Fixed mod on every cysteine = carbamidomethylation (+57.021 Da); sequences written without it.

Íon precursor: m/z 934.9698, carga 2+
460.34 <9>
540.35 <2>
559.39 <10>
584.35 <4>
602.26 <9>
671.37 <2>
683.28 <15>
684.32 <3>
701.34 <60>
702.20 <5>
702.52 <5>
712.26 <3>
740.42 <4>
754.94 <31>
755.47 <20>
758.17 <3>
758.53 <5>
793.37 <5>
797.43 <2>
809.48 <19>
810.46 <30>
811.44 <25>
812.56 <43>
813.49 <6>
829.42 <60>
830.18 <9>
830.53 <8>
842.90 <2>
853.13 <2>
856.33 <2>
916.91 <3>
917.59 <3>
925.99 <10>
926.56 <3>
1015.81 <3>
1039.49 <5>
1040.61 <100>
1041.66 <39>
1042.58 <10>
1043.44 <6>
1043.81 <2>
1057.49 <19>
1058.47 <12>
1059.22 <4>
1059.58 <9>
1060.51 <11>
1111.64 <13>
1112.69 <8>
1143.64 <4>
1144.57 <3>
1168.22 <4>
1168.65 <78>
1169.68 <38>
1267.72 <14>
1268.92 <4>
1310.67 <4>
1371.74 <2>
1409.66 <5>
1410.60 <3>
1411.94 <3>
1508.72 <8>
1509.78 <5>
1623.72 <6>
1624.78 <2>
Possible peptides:
1. ASSDPGSVGAPMPGVVVDVK - very high
Mods: none
Mass error: -5.3 ppm
Explained intensity: 73%
Bonds covered: 9 of 19
Protein match: pyruvate carboxylase (AB1Y20_022075, A0AB34JG84)
Residues: 1164-1183
Order not fixed by the main ion series: A1-D4, P5-S7, P11-M12, P13-V15, D18-K20
What each peak is:
  460.34 y(4)
  559.39 y(5)
  584.35 b(7)-H2O
  602.26 b(7)
  683.28 b(8)-H2O
  701.34 b(8)
  702.20 b(8) M+1
  740.42 b(9)-H2O
  754.94 y(16)++
  812.56 y(8)
  813.49 y(8) M+1
  829.42 b(10)
  925.99 precursor-H2O++
  1039.49 b(12)-H2O
  1040.61 y(10)
  1041.66 y(10) M+1
  1057.49 b(12)
  1058.47 b(12) M+1
  1111.64 y(11)
  1112.69 y(11) M+1
  1168.65 y(12)
  1169.68 y(12) M+1
  1267.72 y(13)
  1268.92 y(13) M+1
  1310.67 b(15)
  1409.66 b(16)
  1410.60 b(16) M+1
  1508.72 b(17)
  1509.78 b(17) M+1

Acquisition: Derived from Prymnesium parvum. The sample: strain: 12B1; material: lyophilized cell pellet; extract: tryptic peptides (urea/SDS lysate). The protease here was trypsin. Instrument: Orbitrap Fusion, CID. Fragment masses are of low resolution, good to about 0.5 m/z.